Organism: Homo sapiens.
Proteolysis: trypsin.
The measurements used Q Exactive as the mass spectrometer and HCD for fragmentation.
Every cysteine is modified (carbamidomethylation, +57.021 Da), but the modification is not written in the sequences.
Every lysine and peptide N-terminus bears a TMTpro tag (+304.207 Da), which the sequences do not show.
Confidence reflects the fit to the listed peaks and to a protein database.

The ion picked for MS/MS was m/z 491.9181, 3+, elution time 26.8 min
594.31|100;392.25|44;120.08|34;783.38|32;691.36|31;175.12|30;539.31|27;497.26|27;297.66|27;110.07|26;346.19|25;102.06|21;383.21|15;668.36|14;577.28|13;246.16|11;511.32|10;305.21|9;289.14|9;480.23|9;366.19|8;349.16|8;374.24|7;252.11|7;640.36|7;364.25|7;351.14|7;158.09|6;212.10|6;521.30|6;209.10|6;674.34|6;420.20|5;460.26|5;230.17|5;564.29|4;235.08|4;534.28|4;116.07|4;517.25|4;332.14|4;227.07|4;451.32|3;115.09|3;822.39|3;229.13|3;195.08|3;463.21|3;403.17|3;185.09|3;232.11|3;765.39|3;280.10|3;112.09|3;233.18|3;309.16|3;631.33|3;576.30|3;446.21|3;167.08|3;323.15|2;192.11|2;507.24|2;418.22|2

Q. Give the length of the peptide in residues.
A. The peptide is 10 residues long.

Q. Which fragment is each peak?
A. y1 = 175.12, y2 = 246.16, y3 = 383.21, y3^2 = 192.11, y4 = 497.26, y5 = 594.31, y5^2 = 297.66, y6 = 691.36, y6^2 = 346.19, b1 = 392.25, b2 = 539.31, b3 = 668.36, b4 = 783.38, y1-NH3 = 158.09, y2-NH3 = 229.13, y3-NH3 = 366.19, y4-NH3 = 480.23, y5-NH3 = 577.28, y5-NH3^2 = 289.14, y6-NH3 = 674.34, b2-H2O = 521.30, a1 = 364.25, a2 = 511.32, a3 = 640.36, internal HA = 209.10, internal PN = 212.10, internal NH = 252.11, internal PPN = 309.16, internal NHA = 323.15, internal PNH = 349.16, internal PNHA = 420.20, internal PPNH = 446.21, internal PPNHA = 517.25, immonium E = 102.06, immonium H = 110.07, immonium R-NH3 = 112.09, immonium F = 120.08, intact tag = 305.21

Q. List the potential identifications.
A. SFEDPPNHAR (confidence 99%)

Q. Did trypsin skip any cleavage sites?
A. Missed cleavages: none.

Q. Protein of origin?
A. DNA (cytosine-5)-methyltransferase 1 (DNMT1, P26358), residues 1095 to 1104.

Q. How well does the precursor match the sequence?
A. Theoretical m/z = 491.9184, thus error = -0.5 ppm.

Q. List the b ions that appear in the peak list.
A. b1, b2, b3 and b4.